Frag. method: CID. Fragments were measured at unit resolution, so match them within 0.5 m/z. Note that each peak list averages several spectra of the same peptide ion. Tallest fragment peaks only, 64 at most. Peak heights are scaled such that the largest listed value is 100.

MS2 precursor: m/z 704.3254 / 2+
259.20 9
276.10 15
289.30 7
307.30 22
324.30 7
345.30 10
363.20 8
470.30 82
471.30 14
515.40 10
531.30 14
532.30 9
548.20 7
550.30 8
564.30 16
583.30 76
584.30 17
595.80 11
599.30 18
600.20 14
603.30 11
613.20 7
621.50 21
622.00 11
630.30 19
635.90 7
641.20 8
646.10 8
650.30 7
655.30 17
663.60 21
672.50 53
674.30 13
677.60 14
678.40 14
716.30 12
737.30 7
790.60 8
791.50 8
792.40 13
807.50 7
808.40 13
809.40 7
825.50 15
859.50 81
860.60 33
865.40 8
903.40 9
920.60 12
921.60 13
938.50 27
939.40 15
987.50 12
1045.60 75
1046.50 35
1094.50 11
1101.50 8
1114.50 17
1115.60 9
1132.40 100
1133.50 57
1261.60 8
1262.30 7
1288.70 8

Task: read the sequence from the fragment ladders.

In neutral form, the 2+ precursor at m/z 704.3254 has a mass of 1406.636 Da.

y series from the C-terminal end, starting value H2O + H+ (19.018):
y(n) 307.30: +288.28 = an unresolved gap
y(n) 470.30: +163.00 = Y
y(n) 583.30: +113.00 = L/I
y(n) 859.50: +276.20 = maybe E + F, or E + M(+15.99), or L/I + Y; order not shown
y(n) 1045.60: +186.10 = W
Step from the last y ion to MH+: 362.04 = an unresolved gap

b ladder from the N-terminus, baseline proton = 1.007:
b2 276.10: +275.09 = maybe F + K/Q, or K/Q + M(+15.99); order not shown
b3 363.20: +87.10 = S
b(n) 825.50: +462.30 = an unresolved gap
b(n) 938.50: +113.00 = L/I
b(n) 1101.50: +163.00 = Y
b(n) 1261.60: +160.10 = maybe C + G; order not shown
The last b ion falls 128.03 short of MH+ minus water, which corresponds to K/Q

Reading, N- to C-terminus: [275.09]SW[276.20]LY[160.10](K/Q) (unresolved stretches are given as masses). Any L could be I.

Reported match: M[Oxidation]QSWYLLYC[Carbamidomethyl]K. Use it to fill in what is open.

Gap 275.09 -> M[Oxidation]Q (275.094)
Gap 276.20 -> YL (276.147)
Gap 160.10 -> C[Carbamidomethyl] (160.031)
The whole peptide comes to 1406.636 Da, against 1406.636 measured.

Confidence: 99%
Assignments: 259.20 = b2-NH3, 276.10 = b2, 289.30 = y2-H2O, 307.30 = y2, 363.20 = b3, 470.30 = y3, 471.30 = y3 M+1, 531.30 = b4-H2O, 583.30 = y4, 584.30 = y4 M+1, 678.40 = y5-H2O, 807.50 = b6-H2O, 808.40 = b6-NH3, 809.40 = b6-NH3 M+1, 825.50 = b6, 859.50 = y6, 860.60 = y6 M+1, 938.50 = b7, 939.40 = b7 M+1, 1045.60 = y7, 1046.50 = y7 M+1, 1101.50 = b8, 1261.60 = b9